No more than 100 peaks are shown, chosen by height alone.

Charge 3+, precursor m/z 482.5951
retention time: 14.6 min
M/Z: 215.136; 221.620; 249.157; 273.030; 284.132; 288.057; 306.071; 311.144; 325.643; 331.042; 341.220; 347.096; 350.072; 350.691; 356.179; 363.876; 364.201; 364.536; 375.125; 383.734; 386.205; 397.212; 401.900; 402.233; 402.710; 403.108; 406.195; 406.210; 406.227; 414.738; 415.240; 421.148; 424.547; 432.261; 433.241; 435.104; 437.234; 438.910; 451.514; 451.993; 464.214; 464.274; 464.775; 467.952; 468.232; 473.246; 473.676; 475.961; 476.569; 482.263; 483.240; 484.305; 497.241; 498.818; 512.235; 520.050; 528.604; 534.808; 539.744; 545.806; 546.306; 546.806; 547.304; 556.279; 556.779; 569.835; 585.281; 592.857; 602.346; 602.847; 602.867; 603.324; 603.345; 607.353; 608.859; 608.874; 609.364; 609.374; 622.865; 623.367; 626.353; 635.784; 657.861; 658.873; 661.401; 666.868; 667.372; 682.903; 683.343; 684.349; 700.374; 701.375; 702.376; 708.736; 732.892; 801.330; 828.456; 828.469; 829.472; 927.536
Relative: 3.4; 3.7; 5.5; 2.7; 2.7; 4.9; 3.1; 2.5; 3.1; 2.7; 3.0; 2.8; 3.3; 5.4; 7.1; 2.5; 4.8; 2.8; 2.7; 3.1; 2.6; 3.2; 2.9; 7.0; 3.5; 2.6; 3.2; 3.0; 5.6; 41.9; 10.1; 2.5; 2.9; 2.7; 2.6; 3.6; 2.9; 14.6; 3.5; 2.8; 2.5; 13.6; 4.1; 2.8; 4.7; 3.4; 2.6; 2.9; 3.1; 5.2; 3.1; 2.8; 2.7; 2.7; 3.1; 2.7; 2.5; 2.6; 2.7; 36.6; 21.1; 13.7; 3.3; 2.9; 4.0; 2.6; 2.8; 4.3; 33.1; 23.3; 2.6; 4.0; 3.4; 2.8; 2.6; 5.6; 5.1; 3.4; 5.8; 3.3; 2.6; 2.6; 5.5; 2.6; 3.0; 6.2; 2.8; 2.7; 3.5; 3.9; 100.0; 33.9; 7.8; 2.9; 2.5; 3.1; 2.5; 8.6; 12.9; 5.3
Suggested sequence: [Acetyl]-AELYVKPGNKER
Confidence in the match: 0.99
Modified residues: acetylation on the N-terminus
Calculated monoisotopic mass: 1444.7674 Da
Explained intensity: 61%
Bond coverage: 8 of 11
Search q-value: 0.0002
Organism: Mus musculus
Ions assigned: y(6) 2+ 350.691 | b(3) 356.179 | y(10) 3+ 401.900 | internal ELY 406.195 | y(7)-NH3 2+ 406.227 | y(7) 2+ 414.738 | y(7) 2+ iso1 415.240 | y(3) 432.261 | y(8) 2+ 464.274 | y(8) 2+ iso1 464.775 | y(9) 2+ 545.806 | y(9) 2+ iso1 546.306 | y(9) 2+ iso2 546.806 | y(9) 2+ iso3 547.304 | y(10) 2+ 602.346 | y(10) 2+ iso1 602.847 | y(5) 603.324 | y(10) 2+ iso2 603.345 | y(11)-H2O 2+ 657.861 | y(11) 2+ 666.868 | y(11) 2+ iso1 667.372 | y(6)-NH3 683.343 | y(6) 700.374 | y(6) iso1 701.375 | y(6) iso2 702.376 | y(7) 828.469 | y(8) 927.536

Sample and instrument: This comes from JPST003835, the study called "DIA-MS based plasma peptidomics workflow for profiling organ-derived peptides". Taxonomy: Mus musculus. Sample details: material: pancreas; extract: endogenous peptide extract. There was no protease digestion in this experiment. Note that the instrument was timsTOF HT.